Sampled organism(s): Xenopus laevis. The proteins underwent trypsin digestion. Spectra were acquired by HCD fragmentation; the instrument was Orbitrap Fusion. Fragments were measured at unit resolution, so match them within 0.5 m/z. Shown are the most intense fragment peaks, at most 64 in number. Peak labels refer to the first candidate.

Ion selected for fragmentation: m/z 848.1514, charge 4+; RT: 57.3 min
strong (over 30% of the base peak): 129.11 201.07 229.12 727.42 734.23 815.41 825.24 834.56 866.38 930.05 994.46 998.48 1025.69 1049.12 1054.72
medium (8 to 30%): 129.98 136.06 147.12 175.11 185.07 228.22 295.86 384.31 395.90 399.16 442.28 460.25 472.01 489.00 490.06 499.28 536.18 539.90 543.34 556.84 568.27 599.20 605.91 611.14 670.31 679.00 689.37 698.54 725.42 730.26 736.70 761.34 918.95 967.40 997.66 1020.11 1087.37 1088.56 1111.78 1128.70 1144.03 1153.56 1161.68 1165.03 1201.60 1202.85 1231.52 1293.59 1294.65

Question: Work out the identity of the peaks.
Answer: y1 = 175.11, a2 = 201.07, b2 = 229.12, y5 = 599.20, a7 = 689.37, y6 = 698.54, y13(2+) = 727.42, y19(3+) = 734.23, y22(3+) = 825.24, y8 = 866.38, y16(2+) or y25(3+) = 930.05, y9 = 994.46, y28(3+) = 1025.69, y29(3+) = 1054.72, y20(2+) = 1144.03, y21(2+) = 1201.60, y23(2+) = 1293.59

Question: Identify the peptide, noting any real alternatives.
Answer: DISSSLNSLADSNAREFEDESKQPAVGETHR
Certainty: very high, 99%